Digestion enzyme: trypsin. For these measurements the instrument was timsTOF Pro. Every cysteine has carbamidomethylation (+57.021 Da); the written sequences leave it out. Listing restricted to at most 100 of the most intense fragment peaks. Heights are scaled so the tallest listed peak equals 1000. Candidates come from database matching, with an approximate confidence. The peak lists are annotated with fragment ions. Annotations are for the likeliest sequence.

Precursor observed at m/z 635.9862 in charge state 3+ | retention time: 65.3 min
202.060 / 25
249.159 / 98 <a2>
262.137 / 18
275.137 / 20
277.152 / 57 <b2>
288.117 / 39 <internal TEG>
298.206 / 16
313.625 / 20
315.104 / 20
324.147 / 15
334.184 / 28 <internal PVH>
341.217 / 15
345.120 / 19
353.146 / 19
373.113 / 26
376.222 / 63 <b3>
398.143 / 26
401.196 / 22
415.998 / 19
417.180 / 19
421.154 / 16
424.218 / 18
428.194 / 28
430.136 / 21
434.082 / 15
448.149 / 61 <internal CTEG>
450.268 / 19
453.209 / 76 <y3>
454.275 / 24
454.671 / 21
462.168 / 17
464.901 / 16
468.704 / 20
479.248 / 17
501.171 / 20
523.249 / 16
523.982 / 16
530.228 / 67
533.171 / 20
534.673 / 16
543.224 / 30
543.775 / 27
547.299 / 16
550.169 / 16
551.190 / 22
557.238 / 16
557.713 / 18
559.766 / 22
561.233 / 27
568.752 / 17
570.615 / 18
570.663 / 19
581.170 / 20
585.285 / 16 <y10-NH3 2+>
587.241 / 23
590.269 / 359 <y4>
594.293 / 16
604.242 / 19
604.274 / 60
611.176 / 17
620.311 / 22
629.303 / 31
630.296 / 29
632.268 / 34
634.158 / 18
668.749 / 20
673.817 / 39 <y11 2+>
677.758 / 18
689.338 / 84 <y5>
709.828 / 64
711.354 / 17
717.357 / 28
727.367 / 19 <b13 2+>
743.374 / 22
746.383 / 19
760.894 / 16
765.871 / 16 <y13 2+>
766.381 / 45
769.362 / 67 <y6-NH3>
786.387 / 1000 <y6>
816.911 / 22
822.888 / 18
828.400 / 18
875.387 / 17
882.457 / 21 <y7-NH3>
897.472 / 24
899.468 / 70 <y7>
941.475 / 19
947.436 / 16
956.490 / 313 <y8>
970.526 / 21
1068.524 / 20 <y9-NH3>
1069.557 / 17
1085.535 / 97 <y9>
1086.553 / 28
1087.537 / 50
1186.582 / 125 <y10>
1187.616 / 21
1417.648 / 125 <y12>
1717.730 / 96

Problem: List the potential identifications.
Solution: YIVLACTEGLPVHYDR
Reliability: almost certain, 99%